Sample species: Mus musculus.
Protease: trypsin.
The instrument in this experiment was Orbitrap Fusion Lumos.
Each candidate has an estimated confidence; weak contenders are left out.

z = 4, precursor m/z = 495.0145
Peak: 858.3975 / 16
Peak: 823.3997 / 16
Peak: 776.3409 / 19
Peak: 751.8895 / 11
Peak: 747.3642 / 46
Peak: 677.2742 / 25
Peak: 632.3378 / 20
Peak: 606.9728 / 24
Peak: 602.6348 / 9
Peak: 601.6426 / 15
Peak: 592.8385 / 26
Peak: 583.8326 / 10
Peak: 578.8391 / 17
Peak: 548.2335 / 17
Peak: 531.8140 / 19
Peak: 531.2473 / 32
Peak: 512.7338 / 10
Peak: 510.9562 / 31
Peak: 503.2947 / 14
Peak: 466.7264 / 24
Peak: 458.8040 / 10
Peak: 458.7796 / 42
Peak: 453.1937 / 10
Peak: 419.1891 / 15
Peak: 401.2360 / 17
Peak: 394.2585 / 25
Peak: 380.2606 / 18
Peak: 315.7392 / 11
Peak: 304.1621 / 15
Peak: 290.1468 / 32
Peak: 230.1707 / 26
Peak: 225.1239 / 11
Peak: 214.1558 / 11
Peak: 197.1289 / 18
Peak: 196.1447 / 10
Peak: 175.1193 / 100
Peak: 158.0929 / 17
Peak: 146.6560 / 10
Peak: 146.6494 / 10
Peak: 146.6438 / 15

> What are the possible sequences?
(tmt)-K(tmt)AEEERVEEEDR
Confidence: 99%

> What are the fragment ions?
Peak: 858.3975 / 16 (?)
Peak: 823.3997 / 16 (?)
Peak: 776.3409 / 19 (y6)
Peak: 751.8895 / 11 (?)
Peak: 747.3642 / 46 (?)
Peak: 677.2742 / 25 (y5)
Peak: 632.3378 / 20 (?)
Peak: 606.9728 / 24 (?)
Peak: 602.6348 / 9 (?)
Peak: 601.6426 / 15 (b11³⁺)
Peak: 592.8385 / 26 (b6-NH3²⁺)
Peak: 583.8326 / 10 (?)
Peak: 578.8391 / 17 (?)
Peak: 548.2335 / 17 (y4)
Peak: 531.8140 / 19 (?)
Peak: 531.2473 / 32 (y8²⁺)
Peak: 512.7338 / 10 (?)
Peak: 510.9562 / 31 (?)
Peak: 503.2947 / 14 (?)
Peak: 466.7264 / 24 (y7²⁺)
Peak: 458.8040 / 10 (?)
Peak: 458.7796 / 42 (b4²⁺)
Peak: 453.1937 / 10 (?)
Peak: 419.1891 / 15 (y3)
Peak: 401.2360 / 17 (b6³⁺)
Peak: 394.2585 / 25 (b3²⁺)
Peak: 380.2606 / 18 (?)
Peak: 315.7392 / 11 (?)
Peak: 304.1621 / 15 (?)
Peak: 290.1468 / 32 (y2)
Peak: 230.1707 / 26 (whole tag)
Peak: 225.1239 / 11 (?)
Peak: 214.1558 / 11 (?)
Peak: 197.1289 / 18 (?)
Peak: 196.1447 / 10 (?)
Peak: 175.1193 / 100 (y1)
Peak: 158.0929 / 17 (y1-NH3)
Peak: 146.6560 / 10 (?)
Peak: 146.6494 / 10 (?)
Peak: 146.6438 / 15 (?)